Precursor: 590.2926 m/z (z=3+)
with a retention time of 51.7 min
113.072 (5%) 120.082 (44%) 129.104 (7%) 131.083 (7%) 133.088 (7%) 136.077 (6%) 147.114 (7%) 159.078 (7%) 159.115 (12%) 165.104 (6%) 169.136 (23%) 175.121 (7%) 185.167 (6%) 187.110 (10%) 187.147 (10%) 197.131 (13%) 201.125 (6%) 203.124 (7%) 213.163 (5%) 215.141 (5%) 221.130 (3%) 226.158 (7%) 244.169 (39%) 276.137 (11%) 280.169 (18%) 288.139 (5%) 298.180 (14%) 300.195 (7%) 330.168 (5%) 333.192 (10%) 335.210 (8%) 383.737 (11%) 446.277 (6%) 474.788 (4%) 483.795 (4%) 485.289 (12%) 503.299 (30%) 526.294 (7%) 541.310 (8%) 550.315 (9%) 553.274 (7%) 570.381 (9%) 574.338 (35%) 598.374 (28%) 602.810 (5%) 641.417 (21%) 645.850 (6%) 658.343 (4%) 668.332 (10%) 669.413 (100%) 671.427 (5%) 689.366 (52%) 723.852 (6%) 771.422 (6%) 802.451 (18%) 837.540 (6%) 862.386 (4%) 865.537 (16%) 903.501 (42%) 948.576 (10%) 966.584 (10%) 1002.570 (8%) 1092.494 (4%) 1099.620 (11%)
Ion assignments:
147.11 y1
244.17 y2
553.27 y9 2+
602.81 y10 2+
668.33 y11 2+
159.08 b2
129.10 y1-H2O
226.16 y2-H2O
526.29 y5-NH3
723.85 y12-NH3 2+
288.14 b3-H2O
131.08 a2
120.08 F immonium
136.08 Y immonium
Candidate: GTFQMVFDHYEAVPK (highly likely, 90%)
Modifications: none; Elemental formula: C82H117N19O23S; Theoretical neutral mass: 1767.8290 Da; Precursor error: +15.2 ppm; Share of listed intensity explained: 19%; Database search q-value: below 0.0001; Observed mass: 1767.856 Da
Likely interfering peptide: RASLGLAPVTLDAGLSAR (3+), giving y1 175.12, y3 333.19, y4 446.28, b5 485.29, y5 503.30, y6 574.34, b6 598.37, b7 669.41, y7 689.37, y8 802.45, b9 865.54, y9 903.50, b10 966.58, y10 1002.57, y11 1099.62

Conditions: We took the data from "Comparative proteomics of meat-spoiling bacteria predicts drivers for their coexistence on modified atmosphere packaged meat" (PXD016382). The peptides result from digestion with trypsin. Which instrument and fragmentation? Q Exactive HF-X and HCD.